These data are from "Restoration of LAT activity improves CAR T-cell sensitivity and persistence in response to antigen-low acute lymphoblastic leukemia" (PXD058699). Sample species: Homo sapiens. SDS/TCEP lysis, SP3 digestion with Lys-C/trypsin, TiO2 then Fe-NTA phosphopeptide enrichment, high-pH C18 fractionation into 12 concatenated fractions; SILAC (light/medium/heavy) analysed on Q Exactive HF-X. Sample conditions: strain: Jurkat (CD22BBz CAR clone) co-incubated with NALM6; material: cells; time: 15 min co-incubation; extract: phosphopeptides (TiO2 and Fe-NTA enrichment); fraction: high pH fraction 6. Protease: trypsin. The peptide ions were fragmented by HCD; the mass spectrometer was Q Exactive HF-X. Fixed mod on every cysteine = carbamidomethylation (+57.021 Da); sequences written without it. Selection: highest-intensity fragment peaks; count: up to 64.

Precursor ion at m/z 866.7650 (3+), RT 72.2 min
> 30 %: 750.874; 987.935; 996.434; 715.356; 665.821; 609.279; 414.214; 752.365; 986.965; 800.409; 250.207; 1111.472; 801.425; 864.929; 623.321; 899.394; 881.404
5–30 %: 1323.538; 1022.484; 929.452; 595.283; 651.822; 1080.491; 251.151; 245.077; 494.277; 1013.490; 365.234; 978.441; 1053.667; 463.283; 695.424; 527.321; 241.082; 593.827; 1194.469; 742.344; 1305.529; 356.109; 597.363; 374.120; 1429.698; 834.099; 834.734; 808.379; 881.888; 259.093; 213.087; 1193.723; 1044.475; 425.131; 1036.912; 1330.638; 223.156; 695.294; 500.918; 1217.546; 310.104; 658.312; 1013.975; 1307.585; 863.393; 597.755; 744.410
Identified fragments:
463.28 y4
1053.67 y9
527.32 y9²⁺
744.41 y13²⁺
899.39 b7
996.43 b8
1111.47 b9
1307.59 b11
1193.72 y11-H3PO4
597.36 y11-H3PO4²⁺
695.42 y13-H3PO4²⁺
801.43 b7-H3PO4
978.44 b8-H2O
1013.49 b9-H3PO4
834.10 precursor-H3PO4³⁺
Best hit: IACR(+6.02)S(+79.97)PQPDPVGT(+79.97)PTIFK(+4.03)PQSK(+4.03)
Match confidence: 75%
Precursor neutral mass: 2597.273 Da